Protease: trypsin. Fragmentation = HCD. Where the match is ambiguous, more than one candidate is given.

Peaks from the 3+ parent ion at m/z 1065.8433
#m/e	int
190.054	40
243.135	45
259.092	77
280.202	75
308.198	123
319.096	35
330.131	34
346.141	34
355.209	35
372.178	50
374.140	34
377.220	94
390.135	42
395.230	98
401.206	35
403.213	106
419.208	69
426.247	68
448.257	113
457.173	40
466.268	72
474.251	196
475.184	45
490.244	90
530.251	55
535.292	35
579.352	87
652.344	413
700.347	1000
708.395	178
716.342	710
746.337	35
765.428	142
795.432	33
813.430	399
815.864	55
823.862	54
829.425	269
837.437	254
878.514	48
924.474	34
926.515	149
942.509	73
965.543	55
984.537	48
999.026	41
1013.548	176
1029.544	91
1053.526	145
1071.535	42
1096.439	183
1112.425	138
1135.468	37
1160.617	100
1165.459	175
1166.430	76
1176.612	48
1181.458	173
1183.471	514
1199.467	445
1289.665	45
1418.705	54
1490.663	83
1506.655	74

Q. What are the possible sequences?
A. [Acetyl]-M[Oxidation]EAEEAQHGASPPISAIEEFSIIPEAPMR
Reliability: 99%

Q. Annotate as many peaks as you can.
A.
700.35,y6
1199.47,b11
813.43,y7
474.25,y4
1013.55,y9
1181.46,b11-H2O
926.52,y8
1112.43,b10
308.20,internal PPI
403.21,y3
1160.62,y10
395.23,internal SPPI
579.35,internal PPISAI
1506.66,b14
466.27,internal PPISA
823.86,b16-H2O++
1418.71,y12
372.18,internal IEE
1289.67,y11
390.14,b3
999.03,y18++
190.05,b1
1135.47,b11-CH4SO
401.21,internal SAIE
319.10,b2
330.13,internal EAE

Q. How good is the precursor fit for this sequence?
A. Calc. m/z 1065.8373, error +5.6 ppm.

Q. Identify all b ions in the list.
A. b1, b2, b3, b10, b11 and b14.

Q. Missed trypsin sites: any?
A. None present.